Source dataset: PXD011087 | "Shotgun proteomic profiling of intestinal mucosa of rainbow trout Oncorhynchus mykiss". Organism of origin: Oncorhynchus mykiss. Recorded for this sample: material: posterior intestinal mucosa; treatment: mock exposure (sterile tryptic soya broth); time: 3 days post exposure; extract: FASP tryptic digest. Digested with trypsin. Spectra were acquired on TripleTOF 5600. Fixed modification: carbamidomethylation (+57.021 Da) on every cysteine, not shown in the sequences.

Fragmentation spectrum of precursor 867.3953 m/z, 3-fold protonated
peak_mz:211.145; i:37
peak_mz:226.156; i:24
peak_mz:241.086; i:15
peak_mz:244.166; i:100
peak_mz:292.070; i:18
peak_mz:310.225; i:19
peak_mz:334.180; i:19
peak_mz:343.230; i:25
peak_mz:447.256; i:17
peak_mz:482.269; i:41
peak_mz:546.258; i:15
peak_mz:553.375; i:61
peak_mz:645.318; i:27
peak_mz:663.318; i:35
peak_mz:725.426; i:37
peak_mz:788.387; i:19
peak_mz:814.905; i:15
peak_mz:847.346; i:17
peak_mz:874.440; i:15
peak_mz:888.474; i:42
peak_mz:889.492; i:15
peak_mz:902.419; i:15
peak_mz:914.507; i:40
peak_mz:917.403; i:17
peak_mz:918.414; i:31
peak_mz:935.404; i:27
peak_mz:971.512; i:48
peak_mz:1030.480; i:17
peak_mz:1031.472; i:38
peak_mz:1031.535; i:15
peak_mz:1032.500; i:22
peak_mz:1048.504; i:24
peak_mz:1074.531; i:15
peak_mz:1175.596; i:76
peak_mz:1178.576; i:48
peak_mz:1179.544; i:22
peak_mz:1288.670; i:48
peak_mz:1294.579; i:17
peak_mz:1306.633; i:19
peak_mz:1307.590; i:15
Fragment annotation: {"y2-H2O": 226.156, "y2": 244.166, "y3": 343.230, "y5": 553.375, "y7": 725.426, "b9-NH3": 847.346, "y8": 888.474, "b10-H2O": 917.403, "b10": 935.404, "b11-H2O": 1030.480, "b11-NH3": 1031.472, "b11": 1048.504, "y10": 1179.544, "y11": 1294.579}
Peptide call: GGSGSQYNLALEEDCMYGDPIVPK, probability 90%
Mods: only the fixed ones
Calculated monoisotopic mass: 2599.1571 Da
Mass error: +2.7 ppm
Explained intensity: 40%
Backbone bonds with an ion: 9 of 23
Neutral mass: 2599.164 Da
Residues the ladder does not order: G1-A10, C15-M16, G18-D19, P20-I21, P23-K24